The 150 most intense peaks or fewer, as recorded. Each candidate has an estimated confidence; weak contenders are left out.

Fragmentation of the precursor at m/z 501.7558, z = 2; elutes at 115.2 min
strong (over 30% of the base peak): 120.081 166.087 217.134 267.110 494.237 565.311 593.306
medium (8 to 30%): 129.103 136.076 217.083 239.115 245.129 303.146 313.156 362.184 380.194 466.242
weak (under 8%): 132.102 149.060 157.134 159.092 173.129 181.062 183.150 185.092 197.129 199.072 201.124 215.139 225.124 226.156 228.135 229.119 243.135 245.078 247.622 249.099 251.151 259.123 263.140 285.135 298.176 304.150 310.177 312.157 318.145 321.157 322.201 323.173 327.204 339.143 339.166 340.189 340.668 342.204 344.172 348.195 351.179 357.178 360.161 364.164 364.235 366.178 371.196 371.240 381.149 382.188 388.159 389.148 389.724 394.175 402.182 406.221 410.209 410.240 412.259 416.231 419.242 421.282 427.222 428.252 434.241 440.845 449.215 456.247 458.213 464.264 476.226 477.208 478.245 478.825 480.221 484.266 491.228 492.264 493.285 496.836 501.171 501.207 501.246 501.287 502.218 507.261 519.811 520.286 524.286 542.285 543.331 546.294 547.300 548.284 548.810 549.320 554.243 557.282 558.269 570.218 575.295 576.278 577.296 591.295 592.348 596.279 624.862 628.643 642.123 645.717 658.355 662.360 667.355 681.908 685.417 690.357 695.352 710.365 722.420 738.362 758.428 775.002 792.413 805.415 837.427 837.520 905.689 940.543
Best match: HELNVPFF
Confidence: very high, 99%
Calculated monoisotopic mass: 1001.4971 Da
Precursor mass error: -0.0 ppm
Matched intensity: 71%
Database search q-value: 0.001
Measured neutral mass: 1001.497 Da
Annotated peaks: 120.081 = imm(F), 166.087 = y1, 197.129 = internal VP, 215.139 = internal EL-28, 217.134 = internal PF-28, 225.124 = internal EL-18, 228.135 = internal LN, 239.115 = a2, 243.135 = internal EL, 245.129 = internal PF, 247.622 = b4^2, 249.099 = b2-18, 267.110 = b2, 313.156 = y2, 327.204 = internal LNV, 339.166 = internal ELN-18, 357.178 = internal ELN, 362.184 = b3-18, 380.194 = b3, 410.209 = y3, 456.247 = internal ELNV, 466.242 = a4, 476.226 = b4-18, 477.208 = b4-17, 494.237 = b4, 565.311 = a5, 575.295 = b5-18, 576.278 = b5-17, 593.306 = b5, 662.360 = a6, 690.357 = b6, 837.427 = b7

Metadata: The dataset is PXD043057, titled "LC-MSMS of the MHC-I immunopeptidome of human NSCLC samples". Sample organism: Homo sapiens. The sample: material: lung tumor tissue; clinical group: non-small cell lung carcinoma; extract: MHC class I immunoprecipitation (W6/32), eluted peptides. No protease was used to prepare these peptides. Acquisition was done on orbitrap.